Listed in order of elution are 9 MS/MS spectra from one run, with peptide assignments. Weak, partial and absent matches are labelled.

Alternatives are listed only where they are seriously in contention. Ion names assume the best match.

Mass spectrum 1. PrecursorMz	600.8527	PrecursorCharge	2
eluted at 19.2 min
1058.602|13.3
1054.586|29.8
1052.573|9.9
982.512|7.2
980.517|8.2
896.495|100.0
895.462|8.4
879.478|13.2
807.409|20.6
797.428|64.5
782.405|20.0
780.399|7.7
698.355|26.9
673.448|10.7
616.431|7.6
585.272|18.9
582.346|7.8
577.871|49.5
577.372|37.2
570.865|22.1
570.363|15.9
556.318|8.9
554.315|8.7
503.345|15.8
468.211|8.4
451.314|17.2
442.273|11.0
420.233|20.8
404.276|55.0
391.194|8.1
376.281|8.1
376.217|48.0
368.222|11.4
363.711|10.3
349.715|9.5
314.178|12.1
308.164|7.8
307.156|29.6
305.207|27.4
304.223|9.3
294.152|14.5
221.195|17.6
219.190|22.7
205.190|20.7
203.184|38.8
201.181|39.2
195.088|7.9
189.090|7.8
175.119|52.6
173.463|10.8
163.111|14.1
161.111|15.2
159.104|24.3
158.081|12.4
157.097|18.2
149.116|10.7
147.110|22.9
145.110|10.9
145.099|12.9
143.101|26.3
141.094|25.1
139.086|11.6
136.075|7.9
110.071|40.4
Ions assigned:
110.071 → Imm-H
175.119 → y1
376.281 → a1
391.194 → y3
404.276 → b1
503.345 → b2
585.272 → y5
616.431 → b3
673.448 → b4
698.355 → y6
780.399 → y7-17
797.428 → y7
Shortlist:
1. [iTRAQ8plex]-VVLGHSER [secure, 99%]
Theoretical neutral mass: 1199.6929 Da
Matched intensity: 24%
Backbone bonds with an ion: 6 of 7
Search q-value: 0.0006
Precursor neutral mass: 1199.691 Da
Specificity: one end was not made by the enzyme
Order not shown by the fragments: S6-E7

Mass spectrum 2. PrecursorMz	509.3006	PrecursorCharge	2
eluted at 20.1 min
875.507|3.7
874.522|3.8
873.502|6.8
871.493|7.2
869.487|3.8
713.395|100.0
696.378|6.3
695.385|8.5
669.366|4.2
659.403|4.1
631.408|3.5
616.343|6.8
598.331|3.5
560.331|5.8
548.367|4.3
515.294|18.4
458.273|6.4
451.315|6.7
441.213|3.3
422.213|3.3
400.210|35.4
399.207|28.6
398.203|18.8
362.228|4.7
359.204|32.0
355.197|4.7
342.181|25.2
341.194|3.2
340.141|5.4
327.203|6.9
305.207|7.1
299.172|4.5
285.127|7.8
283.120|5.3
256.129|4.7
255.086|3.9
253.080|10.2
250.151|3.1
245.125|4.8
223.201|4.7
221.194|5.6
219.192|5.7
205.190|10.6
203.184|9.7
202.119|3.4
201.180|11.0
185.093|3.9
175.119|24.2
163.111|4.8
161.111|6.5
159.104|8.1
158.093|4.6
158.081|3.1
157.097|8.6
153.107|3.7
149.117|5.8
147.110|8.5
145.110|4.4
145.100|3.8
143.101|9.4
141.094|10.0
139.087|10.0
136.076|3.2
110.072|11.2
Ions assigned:
158.093 → y1-17
175.119 → y1
245.125 → y2-17
341.194 → y3-18
342.181 → y3-17
359.204 → y3
458.273 → y4
560.331 → b3
598.331 → y6-18
616.343 → y6
631.408 → a4
659.403 → b4
Shortlist:
1. [iTRAQ8plex]-PGTVPSR [uncertain, 45%]
2. [iTRAQ8plex]-PTGVPSR [outside chance, 15%]
Another sequence also explains some of the peaks.
Precursor neutral mass: 1016.587 Da

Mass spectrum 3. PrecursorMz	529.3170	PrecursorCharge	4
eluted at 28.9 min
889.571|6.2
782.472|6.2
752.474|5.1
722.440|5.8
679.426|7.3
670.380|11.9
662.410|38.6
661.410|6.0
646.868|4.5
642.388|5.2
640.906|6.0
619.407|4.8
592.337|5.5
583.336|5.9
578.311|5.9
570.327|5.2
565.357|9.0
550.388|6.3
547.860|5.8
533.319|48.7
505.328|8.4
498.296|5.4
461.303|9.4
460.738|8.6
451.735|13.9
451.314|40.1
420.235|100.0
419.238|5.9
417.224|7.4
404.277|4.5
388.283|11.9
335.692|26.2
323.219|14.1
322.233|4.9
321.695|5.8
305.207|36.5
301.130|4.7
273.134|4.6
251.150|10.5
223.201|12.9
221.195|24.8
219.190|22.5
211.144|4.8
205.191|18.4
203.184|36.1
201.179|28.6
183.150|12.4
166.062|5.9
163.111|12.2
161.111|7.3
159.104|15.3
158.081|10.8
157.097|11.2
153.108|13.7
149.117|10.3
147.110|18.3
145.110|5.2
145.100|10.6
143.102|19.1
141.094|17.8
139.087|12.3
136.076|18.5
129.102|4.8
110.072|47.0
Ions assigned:
110.072 → Imm-H
136.076 → Imm-Y
251.150 → IH internal
335.692 → b3^2
417.224 → b4^2
420.235 → b1
451.314 → y1
451.735 → b5-18^2
460.738 → b5^2
505.328 → a2
533.319 → b2
547.860 → y4^2
565.357 → y2
619.407 → SVK[iTRAQ8plex] internal
640.906 → y6^2
642.388 → a3
662.410 → y3
670.380 → b3
722.440 → y7^2
Shortlist:
1. [iTRAQ8plex]-DIHYSVK[iTRAQ8plex]PNK[iTRAQ8plex] at M+1 [secure, 99%]
Theoretical neutral mass: 2112.2460 Da
Matched intensity: 45%
Backbone bonds with an ion: 9 of 9
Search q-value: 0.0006
Precursor neutral mass: 2113.239 Da (M+1 peak)
Order not shown by the fragments: none

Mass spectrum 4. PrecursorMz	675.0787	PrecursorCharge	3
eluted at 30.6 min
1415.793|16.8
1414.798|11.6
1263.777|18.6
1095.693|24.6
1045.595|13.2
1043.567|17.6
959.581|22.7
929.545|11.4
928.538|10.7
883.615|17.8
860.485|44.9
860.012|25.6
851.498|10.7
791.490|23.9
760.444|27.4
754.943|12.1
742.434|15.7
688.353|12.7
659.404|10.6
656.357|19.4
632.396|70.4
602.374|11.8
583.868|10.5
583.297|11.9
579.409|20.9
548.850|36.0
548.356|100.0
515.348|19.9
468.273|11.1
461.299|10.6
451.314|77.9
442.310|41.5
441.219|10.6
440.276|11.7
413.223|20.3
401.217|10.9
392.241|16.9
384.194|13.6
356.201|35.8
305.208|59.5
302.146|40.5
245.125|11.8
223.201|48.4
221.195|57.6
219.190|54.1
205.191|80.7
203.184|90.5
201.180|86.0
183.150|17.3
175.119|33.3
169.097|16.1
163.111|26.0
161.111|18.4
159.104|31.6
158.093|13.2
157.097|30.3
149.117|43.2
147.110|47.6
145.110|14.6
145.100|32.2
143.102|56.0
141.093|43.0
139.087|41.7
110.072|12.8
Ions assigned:
442.310 → y2^2
451.314 → y1
515.348 → b2
548.356 → y4^2
583.868 → y5^2
602.374 → b3
632.396 → y6^2
659.404 → b4
742.434 → b5-18
754.943 → y9^2
760.444 → b5
883.615 → y2
928.538 → b7
929.545 → b7 isotope
1095.693 → y4
1263.777 → y6
Shortlist:
1. [iTRAQ8plex]-PLSGTPAPN[Deamidated]K[iTRAQ8plex]K[iTRAQ8plex] [secure, 99%]
Theoretical neutral mass: 2022.2242 Da
Matched intensity: 25%
Backbone bonds with an ion: 8 of 10
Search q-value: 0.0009
Precursor neutral mass: 2022.214 Da
Order not shown by the fragments: P1-L2, P8-N9

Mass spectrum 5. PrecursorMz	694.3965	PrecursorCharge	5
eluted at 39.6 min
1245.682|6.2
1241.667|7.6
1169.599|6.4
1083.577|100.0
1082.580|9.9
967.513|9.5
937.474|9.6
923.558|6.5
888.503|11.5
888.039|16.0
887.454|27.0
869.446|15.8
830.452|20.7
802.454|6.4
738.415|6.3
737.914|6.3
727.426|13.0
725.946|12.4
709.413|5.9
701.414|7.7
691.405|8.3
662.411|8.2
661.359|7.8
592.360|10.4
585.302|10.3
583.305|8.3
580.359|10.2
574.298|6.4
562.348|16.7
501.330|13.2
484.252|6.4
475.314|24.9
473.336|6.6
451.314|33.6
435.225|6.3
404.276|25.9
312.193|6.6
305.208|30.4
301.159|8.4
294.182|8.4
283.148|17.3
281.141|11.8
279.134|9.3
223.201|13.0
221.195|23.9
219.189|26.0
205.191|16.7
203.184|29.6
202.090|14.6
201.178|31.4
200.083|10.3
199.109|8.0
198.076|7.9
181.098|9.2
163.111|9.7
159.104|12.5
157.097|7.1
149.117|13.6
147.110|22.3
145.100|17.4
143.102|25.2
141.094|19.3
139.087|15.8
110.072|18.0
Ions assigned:
110.072 → Imm-H
294.182 → PTL-18 internal
312.193 → PTL internal
404.276 → b1
451.314 → y1
475.314 → b2
484.252 → b6^2
562.348 → y2-18
574.298 → b8-18^2
580.359 → y2
583.305 → b8^2
592.360 → y10^3
701.414 → b4
725.946 → y7^2
737.914 → b11-18^2
738.415 → b11-18^2 isotope
802.454 → a5
830.452 → b5
888.039 → y10^2
923.558 → y11^2
967.513 → b6
Shortlist:
1. [iTRAQ8plex]-VAPEEHPTLLTEAPLNPK[iTRAQ8plex]ANREK[iTRAQ8plex] at M+1 [secure, 98%]
Theoretical neutral mass: 3465.9712 Da
Matched intensity: 28%
Backbone bonds with an ion: 11 of 22
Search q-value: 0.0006
Precursor neutral mass: 3466.946 Da (M+1 peak)
Order not shown by the fragments: P3-E4, P7-T8, L9-E12, P14-N16, P17-R21

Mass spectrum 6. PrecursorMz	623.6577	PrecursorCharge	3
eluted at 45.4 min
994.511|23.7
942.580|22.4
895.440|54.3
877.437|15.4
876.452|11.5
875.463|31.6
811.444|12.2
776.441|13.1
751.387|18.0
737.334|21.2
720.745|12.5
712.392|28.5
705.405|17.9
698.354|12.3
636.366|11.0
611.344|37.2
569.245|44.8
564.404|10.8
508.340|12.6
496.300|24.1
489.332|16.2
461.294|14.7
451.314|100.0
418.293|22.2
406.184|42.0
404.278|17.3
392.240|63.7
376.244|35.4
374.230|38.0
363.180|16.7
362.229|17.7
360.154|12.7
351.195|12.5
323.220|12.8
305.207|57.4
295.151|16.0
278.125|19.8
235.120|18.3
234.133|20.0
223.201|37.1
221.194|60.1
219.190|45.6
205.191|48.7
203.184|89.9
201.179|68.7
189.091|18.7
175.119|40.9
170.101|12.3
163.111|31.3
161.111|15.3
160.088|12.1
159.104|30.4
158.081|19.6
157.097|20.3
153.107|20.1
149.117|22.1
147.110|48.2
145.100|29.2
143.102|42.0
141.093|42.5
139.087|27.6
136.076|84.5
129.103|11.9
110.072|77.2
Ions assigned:
136.076 → Imm-Y
360.154 → PFD internal
392.240 → b1
451.314 → y1
461.294 → a2
611.344 → y2
636.366 → b3
712.392 → y3
751.387 → b4
875.463 → y4
877.437 → b6-18
895.440 → b6
994.511 → b7
Shortlist:
1. [iTRAQ8plex]-SPFDSGVYTC[Carbamidomethyl]K[iTRAQ8plex] [secure, 99%]
Theoretical neutral mass: 1867.9600 Da
Matched intensity: 25%
Backbone bonds with an ion: 8 of 10
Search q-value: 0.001
Precursor neutral mass: 1867.951 Da
Specificity: one end was not made by the enzyme
Order not shown by the fragments: P2-F3, S5-G6

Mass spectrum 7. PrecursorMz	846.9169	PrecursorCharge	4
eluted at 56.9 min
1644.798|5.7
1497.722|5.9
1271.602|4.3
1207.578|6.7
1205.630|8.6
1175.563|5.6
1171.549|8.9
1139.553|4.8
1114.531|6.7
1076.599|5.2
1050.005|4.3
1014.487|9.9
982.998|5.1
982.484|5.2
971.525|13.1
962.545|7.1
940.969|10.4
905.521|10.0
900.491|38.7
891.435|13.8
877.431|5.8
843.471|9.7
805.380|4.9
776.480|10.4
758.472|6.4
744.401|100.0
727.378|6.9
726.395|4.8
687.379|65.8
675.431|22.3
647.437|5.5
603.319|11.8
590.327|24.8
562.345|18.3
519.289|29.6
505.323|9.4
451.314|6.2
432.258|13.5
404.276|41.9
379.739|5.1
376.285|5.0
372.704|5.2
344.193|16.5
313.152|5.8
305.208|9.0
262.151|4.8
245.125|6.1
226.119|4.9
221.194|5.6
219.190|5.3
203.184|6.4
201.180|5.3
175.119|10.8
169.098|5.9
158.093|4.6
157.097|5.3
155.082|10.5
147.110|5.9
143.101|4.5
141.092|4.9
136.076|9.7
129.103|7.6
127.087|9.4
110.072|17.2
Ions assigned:
110.072 → Imm-H
127.087 → GP-28 internal
129.103 → GV-28 internal
136.076 → Imm-Y
155.082 → GP internal
157.097 → GV internal
158.093 → y1-17
169.098 → PA internal
175.119 → y1
226.119 → GPA internal
245.125 → y2-17
262.151 → y2
313.152 → GPAS internal
344.193 → y7^2
372.704 → y8^2
376.285 → a1
404.276 → b1
432.258 → y4
505.323 → b2
519.289 → y5
562.345 → b3
590.327 → y6
647.437 → a4
675.431 → b4
687.379 → y7
726.395 → y8-18
727.378 → y8-17
744.401 → y8
758.472 → b5-18
776.480 → b5
843.471 → y9
891.435 → b13^2
900.491 → y10
905.521 → b6
940.969 → b14^2
962.545 → b7
971.525 → y11
1014.487 → b15^2
1050.005 → b16^2
1076.599 → b8
1114.531 → b17^2
1171.549 → b18^2
1205.630 → b9
1497.722 → b11
1644.798 → b12
Shortlist:
1. [iTRAQ8plex]-VTGLTEGNEYEFHVM[Oxidation]AENAAGVGPASGISR at M+1 [secure, 98%]
Theoretical neutral mass: 3382.6406 Da
Matched intensity: 85%
Backbone bonds with an ion: 27 of 29
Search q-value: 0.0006
Precursor neutral mass: 3383.638 Da (M+1 peak)
Order not shown by the fragments: Y10-E11, G27-I28

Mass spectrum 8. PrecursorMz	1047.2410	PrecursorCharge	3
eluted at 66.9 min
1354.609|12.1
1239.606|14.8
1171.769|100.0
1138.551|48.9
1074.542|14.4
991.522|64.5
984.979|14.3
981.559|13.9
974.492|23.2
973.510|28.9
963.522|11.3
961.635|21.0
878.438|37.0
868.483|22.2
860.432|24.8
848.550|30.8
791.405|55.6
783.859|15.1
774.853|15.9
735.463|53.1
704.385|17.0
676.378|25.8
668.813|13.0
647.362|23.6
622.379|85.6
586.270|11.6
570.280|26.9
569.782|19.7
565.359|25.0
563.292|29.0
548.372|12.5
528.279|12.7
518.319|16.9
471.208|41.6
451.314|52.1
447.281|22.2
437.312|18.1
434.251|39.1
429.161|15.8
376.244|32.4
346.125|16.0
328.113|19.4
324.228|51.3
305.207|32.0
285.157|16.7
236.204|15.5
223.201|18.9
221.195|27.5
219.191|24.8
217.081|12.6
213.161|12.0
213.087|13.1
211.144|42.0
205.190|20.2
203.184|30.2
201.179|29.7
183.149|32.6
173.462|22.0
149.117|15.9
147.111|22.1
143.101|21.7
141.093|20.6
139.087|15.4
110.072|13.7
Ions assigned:
183.149 → PI-28 internal
211.144 → PI internal
217.081 → TD internal
285.157 → VAN internal
324.228 → PIL internal
328.113 → TDE-18 internal
346.125 → TDE internal
434.251 → b1
437.312 → PILI internal
451.314 → y1
563.292 → b2
565.359 → y2
622.379 → y3
676.378 → b3
735.463 → y4
791.405 → b4
848.550 → y5
860.432 → b5-18
878.438 → b5
961.635 → y6
963.522 → a6
973.510 → b6-18
991.522 → b6
1138.551 → b7
1171.769 → y8
1239.606 → b8
1354.609 → b9
Shortlist:
1. [iTRAQ8plex]-EELDSLM[Oxidation]TDETVANVPILILGNK[iTRAQ8plex] at M+1 [probable, 95%]
Theoretical neutral mass: 3137.6991 Da
Matched intensity: 57%
Backbone bonds with an ion: 16 of 22
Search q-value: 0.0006
Precursor neutral mass: 3138.701 Da (M+1 peak)
Order not shown by the fragments: E10-V15, P16-I17

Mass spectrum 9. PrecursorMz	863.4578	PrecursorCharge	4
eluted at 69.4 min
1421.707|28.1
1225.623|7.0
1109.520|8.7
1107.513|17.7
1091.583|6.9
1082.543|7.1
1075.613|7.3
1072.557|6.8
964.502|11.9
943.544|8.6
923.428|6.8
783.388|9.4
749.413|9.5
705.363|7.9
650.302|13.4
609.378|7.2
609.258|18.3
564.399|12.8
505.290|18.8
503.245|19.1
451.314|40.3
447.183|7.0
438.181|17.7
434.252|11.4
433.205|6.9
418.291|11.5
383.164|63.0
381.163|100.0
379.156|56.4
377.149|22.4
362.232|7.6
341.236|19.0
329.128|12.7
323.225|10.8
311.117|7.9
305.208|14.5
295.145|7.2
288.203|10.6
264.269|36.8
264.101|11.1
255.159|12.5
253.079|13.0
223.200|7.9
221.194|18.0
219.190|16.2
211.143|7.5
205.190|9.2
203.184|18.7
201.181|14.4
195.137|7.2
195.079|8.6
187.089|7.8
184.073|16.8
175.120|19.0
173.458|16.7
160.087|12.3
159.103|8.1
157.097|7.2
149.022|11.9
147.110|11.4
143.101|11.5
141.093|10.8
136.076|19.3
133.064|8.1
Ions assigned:
136.076 → Imm-Y
305.208 → cleaved tag
451.314 → y1
564.399 → y2
705.363 → b4
749.413 → y11^2
1075.613 → y7
1091.583 → b7
1421.707 → y23-18^2
Shortlist:
1. [iTRAQ8plex]-VEGDIC[Carbamidomethyl]LLNEFSITGSTYAPEGEVLK[iTRAQ8plex] at M+1 [uncertain, 50%]
Precursor neutral mass: 3449.802 Da (M+1 peak)

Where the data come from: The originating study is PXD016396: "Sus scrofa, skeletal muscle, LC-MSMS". organism=Sus scrofa domesticus. Sample details: run type: fraction series; strain: Duroc x Landrace x Large White crossbred; material: longissimus dorsi skeletal muscle; multiplexed diets: control (1.31% lysine), lysine deficiency (0.83% lysine), lysine rescue, pooled reference; fraction: 14. Enzyme: trypsin. Spectra from Orbitrap Fusion, fragmentation method HCD.